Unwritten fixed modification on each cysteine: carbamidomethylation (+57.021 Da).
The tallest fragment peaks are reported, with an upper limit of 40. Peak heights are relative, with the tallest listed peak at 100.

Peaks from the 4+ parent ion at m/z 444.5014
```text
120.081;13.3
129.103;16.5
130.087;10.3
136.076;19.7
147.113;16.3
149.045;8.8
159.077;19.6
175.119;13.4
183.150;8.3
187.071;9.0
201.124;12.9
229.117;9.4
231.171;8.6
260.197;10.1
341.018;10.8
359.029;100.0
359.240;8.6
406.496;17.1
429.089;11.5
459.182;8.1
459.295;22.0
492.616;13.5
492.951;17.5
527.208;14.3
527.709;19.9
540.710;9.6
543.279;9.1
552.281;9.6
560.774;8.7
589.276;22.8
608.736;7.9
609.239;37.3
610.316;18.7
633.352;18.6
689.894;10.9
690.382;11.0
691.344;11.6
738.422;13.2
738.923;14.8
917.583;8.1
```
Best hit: LDAPLHRPDSVNSLLK - fairly confident, 90%
Mods: none
Theoretical neutral mass: 1773.9737 Da
Error: +1.6 ppm
Explained intensity: 27%
Neutral mass: 1773.976 Da
Order not fixed by the main ion series: L1-D2, H6-L14
Labelled peaks: y1-H2O = 129.103, y1-NH3 = 130.087, y1 = 147.113, a2 = 201.124, b2 = 229.117, y2 = 260.197, y13^3+ = 492.616, y13^3+ iso1 = 492.951, b10-NH3^2+ = 543.279, y11^2+ = 633.352, y12^2+ = 689.894, y13^2+ = 738.422, y13^2+ iso1 = 738.923

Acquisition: Taxon: Moorella thermoacetica ATCC 39073. Sample details: strain: ATCC 39073. The proteins had been digested by trypsin. MS instrument: Orbitrap Fusion Lumos | fragmentation: HCD.